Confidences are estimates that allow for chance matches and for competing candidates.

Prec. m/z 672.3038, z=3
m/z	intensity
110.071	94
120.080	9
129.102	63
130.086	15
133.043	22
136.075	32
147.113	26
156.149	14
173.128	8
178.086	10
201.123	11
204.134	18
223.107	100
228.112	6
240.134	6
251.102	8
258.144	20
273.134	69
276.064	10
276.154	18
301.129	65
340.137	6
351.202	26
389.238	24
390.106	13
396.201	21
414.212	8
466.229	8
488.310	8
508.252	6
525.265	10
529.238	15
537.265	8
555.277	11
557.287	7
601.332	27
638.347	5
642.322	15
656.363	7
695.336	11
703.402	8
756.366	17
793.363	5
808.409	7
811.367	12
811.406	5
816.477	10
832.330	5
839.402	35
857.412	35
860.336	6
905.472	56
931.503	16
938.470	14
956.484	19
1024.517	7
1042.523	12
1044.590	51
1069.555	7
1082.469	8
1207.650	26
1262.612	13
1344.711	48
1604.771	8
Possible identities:
#1 SYC[Carbamidomethyl]DNLGYHPLSAADFGK | 99%
Modifications: carbamidomethylation on C3
Theoretical neutral mass: 2013.8891 Da
Precursor mass error: +0.2 ppm
Matched intensity: 45%
Bonds covered: 11 of 17
Neutral mass: 2013.890 Da
Order taken from the database: S1-Y2, D4-L6, G7-Y8, P10-L11, S12-A13
Ions assigned:
110.071	94	immonium H
120.080	9	immonium F
129.102	63	y1-H2O
130.086	15	y1-NH3
133.043	22	immonium C(cam)
136.075	32	immonium Y
147.113	26	y1
156.149	14	?
173.128	8	?
178.086	10	?
201.123	11	?
204.134	18	y2
223.107	100	a2
228.112	6	?
240.134	6	?
251.102	8	b2
258.144	20	?
273.134	69	?
276.064	10	?
276.154	18	?
301.129	65	?
340.137	6	?
351.202	26	y3
389.238	24	?
390.106	13	internal-C[Carbamidomethyl]DN
396.201	21	y8-NH3++
414.212	8	?
466.229	8	y4
488.310	8	?
508.252	6	?
525.265	10	?
529.238	15	?
537.265	8	y5
555.277	11	internal-PLSAAD
557.287	7	?
601.332	27	?
638.347	5	?
642.322	15	?
656.363	7	?
695.336	11	y7
703.402	8	?
756.366	17	?
793.363	5	?
808.409	7	?
811.367	12	?
811.406	5	?
816.477	10	?
832.330	5	?
839.402	35	?
857.412	35	?
860.336	6	?
905.472	56	y9
931.503	16	?
938.470	14	?
956.484	19	?
1024.517	7	y10-H2O
1042.523	12	y10
1044.590	51	?
1069.555	7	?
1082.469	8	?
1207.650	26	?
1262.612	13	y12
1344.711	48	?
1604.771	8	y15
Probable second peptide in the scan: HYLDINTVLEK (2+), giving y2 276.154, b2 301.129, y3 389.238, b3 414.212, y4 488.310, b4 529.238, b5 642.322, y6 703.402, b6 756.366, y7 816.477, b7 857.412, y8 931.503, b8 956.484, y9 1044.590, y10 1207.650

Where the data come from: Proteolysis: trypsin. Tandem mass spectra were obtained on Orbitrap Fusion Lumos.